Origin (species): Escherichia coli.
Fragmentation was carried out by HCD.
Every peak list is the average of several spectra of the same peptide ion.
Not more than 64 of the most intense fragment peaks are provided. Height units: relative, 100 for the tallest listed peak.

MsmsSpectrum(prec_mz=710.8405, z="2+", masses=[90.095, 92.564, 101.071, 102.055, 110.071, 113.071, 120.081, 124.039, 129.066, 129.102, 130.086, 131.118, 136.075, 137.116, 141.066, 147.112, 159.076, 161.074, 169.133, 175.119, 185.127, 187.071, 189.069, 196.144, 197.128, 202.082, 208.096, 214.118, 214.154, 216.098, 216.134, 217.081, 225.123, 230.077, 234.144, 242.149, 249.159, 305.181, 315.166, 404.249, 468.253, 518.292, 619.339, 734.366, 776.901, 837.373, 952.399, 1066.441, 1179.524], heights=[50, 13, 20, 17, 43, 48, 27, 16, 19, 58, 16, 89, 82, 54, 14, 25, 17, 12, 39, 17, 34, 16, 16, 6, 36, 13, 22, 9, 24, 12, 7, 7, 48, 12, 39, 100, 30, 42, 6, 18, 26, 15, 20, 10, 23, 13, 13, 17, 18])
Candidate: IQLNDCDTNVASK, secure
Modified residues: none
Elemental formula: C57H97N17O23S
Monoisotopic mass: 1419.6664 Da
Share of listed intensity explained: 38%
Source protein: Type-1 fimbrial protein, A chain (fimA, P04128)
Residues whose order the peaks leave open: I1-Q2
Matched peaks: 101.071: Imm-Q; 129.102: y1-H2O; 130.086: y1-NH3; 147.112: y1; 214.154: a2; 216.134: y2-H2O; 225.123: b2-NH3; 234.144: y2; 242.149: b2; 305.181: y3; 315.166: int(TNV); 404.249: y4; 518.292: y5; 619.339: y6; 734.366: y7; 837.373: y8; 952.399: y9; 1066.441: y10; 1179.524: y11